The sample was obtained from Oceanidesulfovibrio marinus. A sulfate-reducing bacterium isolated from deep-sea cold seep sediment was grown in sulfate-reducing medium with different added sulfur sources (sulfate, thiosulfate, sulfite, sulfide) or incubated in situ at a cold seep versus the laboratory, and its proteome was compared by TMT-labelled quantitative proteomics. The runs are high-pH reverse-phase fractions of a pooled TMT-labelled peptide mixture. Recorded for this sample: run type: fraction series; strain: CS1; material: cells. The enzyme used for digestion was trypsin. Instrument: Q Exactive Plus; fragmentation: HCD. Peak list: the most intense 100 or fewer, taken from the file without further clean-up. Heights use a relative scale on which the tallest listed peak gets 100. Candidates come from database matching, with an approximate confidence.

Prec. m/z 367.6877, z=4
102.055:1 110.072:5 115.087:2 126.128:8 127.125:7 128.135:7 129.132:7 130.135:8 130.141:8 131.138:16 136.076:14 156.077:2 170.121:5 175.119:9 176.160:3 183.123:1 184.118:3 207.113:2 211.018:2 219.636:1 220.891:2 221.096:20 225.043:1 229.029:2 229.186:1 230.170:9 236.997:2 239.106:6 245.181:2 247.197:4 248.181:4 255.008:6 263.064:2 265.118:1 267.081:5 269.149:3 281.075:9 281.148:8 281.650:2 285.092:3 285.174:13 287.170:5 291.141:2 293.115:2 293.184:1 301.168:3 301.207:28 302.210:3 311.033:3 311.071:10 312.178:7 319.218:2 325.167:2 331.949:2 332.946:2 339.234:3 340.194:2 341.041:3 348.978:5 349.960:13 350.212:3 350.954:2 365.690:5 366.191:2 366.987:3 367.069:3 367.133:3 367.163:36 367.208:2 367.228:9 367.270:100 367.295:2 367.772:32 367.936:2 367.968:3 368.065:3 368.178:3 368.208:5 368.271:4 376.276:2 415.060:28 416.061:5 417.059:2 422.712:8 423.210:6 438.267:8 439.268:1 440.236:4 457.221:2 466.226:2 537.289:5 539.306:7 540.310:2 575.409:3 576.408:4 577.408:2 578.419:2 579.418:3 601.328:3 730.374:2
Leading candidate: [TMT6plex]-HAYENSPQHR [99%]
Mods: a TMT 6/10/11-plex tag on the N-terminus
Formula: C60[13C]4H95N20[15N]O19
Explained intensity: 26%
Bonds covered: 9 of 9
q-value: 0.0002
Measured neutral mass: 1466.722 Da
Annotation:
ion	m/z
tag reporter	131.138
imm(Y)	136.076
cleaved tag	230.170
y1+	175.119
b5++	422.712
tag reporter	126.128
tag reporter	130.141
b2+	438.267
tag reporter	130.135
y2+	312.178
tag reporter	127.125
tag reporter	129.132
tag reporter	128.135
b5++ M+1	423.210
b4++	365.690
imm(H)	110.072
y4+	537.289
y3+	440.236
b1++	184.118
b3+	601.328
b3++	301.168
a1+	339.234
y4++	269.149
b4+	730.374
b6-H2O++	457.221
b6++	466.226
b4++ M+1	366.191
b2+ M+1	439.268
b2++	219.636
imm(E)	102.055